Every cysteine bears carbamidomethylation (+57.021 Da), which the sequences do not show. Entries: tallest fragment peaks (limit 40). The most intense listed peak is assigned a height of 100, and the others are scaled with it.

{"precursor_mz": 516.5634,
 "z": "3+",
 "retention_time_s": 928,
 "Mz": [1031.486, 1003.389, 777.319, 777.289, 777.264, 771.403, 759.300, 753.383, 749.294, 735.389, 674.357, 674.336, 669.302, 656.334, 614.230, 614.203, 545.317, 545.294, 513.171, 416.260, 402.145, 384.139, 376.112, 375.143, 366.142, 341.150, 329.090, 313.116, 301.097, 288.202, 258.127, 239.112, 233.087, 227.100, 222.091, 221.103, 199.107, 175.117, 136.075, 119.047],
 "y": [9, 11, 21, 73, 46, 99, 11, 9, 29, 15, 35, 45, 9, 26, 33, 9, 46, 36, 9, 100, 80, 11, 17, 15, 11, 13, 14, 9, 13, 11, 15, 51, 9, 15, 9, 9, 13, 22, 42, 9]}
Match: THM[Dioxidation]PDYPEEGALR
Confidence: very likely, 90%
Calculated monoisotopic mass: 1546.6722 Da | Precursor error: -2.5 ppm | Share of listed intensity explained: 70% | Cleavages seen: 9 of 12 | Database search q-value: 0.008 | Residues the ladder does not order: T1-H2, P4-D5, G10-A11
Fragment ions: y1 (175.117); y2 (288.202); y4 (416.260); y5 (545.294); y6 (674.336); y7 (771.403); b2 (239.112); b3 (402.145); b5 (614.230); b6 (777.289); b8 (1003.389); y6-H2O (656.334); y7-H2O (753.383); y9-H2O (1031.486); b2-H2O (221.103); b3-H2O (384.139); a6 (749.294); PE-CO internal (199.107); PE internal (227.100); HM[Dioxidation] internal (301.097); HM[Dioxidation]PD internal (513.171); Y immonium (136.075)

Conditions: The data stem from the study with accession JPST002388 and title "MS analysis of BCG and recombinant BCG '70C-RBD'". Proteins were cut into peptides with trypsin. The mass spectrometer used for acquisition was TripleTOF 5600.